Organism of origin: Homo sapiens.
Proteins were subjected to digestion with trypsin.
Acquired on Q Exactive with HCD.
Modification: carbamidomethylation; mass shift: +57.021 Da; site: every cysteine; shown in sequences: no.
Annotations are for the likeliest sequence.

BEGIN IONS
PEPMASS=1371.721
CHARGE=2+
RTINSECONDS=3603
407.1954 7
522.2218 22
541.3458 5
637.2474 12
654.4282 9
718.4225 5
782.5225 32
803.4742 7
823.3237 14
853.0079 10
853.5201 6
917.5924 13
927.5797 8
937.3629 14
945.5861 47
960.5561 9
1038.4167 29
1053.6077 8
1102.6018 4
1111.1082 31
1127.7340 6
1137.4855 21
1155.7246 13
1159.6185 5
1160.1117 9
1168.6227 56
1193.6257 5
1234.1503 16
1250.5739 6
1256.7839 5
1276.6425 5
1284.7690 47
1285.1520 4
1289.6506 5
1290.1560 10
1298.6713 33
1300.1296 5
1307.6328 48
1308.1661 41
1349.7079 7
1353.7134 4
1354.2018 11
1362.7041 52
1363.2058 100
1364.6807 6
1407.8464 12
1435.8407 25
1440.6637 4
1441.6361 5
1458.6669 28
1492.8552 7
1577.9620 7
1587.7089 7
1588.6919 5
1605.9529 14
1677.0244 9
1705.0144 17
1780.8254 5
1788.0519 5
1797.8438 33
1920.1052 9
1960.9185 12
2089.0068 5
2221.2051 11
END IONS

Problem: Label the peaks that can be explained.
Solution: y3 407.20 | y4 522.22 | y5 637.25 | y6 823.32 | y7 937.36 | y8 1038.42 | y12 1458.67 | y13 1587.71 | y15 1797.84 | y16 1960.92 | y17 2089.01 | b5 541.35 | b6 654.43 | b7 782.52 | b8 945.59 | b10 1155.72 | b11 1284.77 | b15 1705.01 | b15^2 853.01 | b17 1920.11 | b17^2 960.56 | b19 2221.21 | b19^2 1111.11 | b20^2 1168.62 | b21^2 1234.15 | b22^2 1298.67 | y12-H2O 1440.66 | y12-NH3 1441.64 | y15-NH3 1780.83 | y22-NH3^2 1285.15 | b8-H2O 927.58 | b16-H2O 1788.05 | b19-NH3^2 1102.60 | b20-H2O^2 1159.62 | b20-NH3^2 1160.11 | b22-H2O^2 1289.65 | b22-NH3^2 1290.16 | a8 917.59 | a10 1127.73 | a15 1677.02 | p-H2O^2 1362.70 | p-NH3^2 1363.21

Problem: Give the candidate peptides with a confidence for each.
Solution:
- RGILTLKYPIEHGIITNWDDMEK 99%

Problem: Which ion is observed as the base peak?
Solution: It is p-NH3^2 at m/z 1363.2058: the whole peptide after loss of ammonia.

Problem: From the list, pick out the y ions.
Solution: y3, y4, y5, y6, y7, y8, y12, y13, y15, y16 and y17.

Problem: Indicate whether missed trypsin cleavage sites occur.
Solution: It contains 2, located after R1 and K7.